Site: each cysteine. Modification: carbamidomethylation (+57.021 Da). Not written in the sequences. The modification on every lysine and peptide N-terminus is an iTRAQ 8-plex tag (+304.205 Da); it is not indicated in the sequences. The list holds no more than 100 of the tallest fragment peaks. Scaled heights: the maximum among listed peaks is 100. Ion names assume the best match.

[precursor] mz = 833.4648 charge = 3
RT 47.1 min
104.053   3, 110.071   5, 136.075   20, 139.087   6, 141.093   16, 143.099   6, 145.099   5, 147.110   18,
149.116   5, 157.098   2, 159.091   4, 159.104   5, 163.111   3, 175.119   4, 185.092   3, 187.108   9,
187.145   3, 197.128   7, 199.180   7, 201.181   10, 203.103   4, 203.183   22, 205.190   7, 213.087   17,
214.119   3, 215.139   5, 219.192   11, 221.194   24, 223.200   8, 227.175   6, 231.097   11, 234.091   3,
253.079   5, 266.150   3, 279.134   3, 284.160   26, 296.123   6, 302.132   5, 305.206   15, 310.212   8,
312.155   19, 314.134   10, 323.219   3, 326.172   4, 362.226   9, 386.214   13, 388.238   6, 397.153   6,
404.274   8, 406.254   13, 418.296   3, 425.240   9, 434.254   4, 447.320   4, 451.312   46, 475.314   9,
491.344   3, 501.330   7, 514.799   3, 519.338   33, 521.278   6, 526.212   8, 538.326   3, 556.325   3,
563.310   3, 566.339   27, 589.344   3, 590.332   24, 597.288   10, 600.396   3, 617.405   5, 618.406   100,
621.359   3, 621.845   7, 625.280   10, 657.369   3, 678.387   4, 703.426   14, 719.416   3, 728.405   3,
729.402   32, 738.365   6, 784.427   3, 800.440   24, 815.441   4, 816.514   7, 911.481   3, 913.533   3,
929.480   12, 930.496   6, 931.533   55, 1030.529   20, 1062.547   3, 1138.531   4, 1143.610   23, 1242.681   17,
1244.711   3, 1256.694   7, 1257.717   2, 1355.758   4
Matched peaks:
* 136.075 = Imm-Y
* 185.092 = internal-DP-CO
* 187.145 = internal-LT-CO
* 197.128 = internal-VP
* 199.180 = internal-IL-CO
* 203.103 = internal-TE-CO
* 213.087 = internal-DP
* 215.139 = internal-LT
* 227.175 = internal-IL
* 231.097 = internal-TE
* 296.123 = internal-PTD-H2O
* 302.132 = internal-TEA
* 310.212 = internal-IVP
* 312.155 = internal-PN(deam)V
* 314.134 = internal-PTD
* 406.254 = b1
* 451.312 = y1
* 491.344 = a2
* 501.330 = b2-H2O
* 519.338 = b2
* 526.212 = internal-PTDPN(deam)
* 563.310 = y7-H2O²⁺
* 566.339 = y2
* 600.396 = b3-H2O
* 618.406 = b3
* 625.280 = internal-PTDPN(deam)V
* 678.387 = y9²⁺
* 729.402 = y3
* 784.427 = y11²⁺
* 800.440 = y4
* 816.514 = b5
* 911.481 = y5-H2O
* 913.533 = b6-H2O
* 929.480 = y5
* 931.533 = b6
* 1030.529 = y6
* 1143.610 = b8
* 1242.681 = b9
* 1256.694 = y8
* 1355.758 = b10
Best hit: TIVPTDPN(deam)VILTEAYDK
Certainty: fair

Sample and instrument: The material is from Penaeus vannamei. Experimental condition: material: hepatopancreas; treatment: white spot syndrome virus infection; time: 12 h post infection. Protein cleavage by trypsin. The instrument used was Q Exactive HF.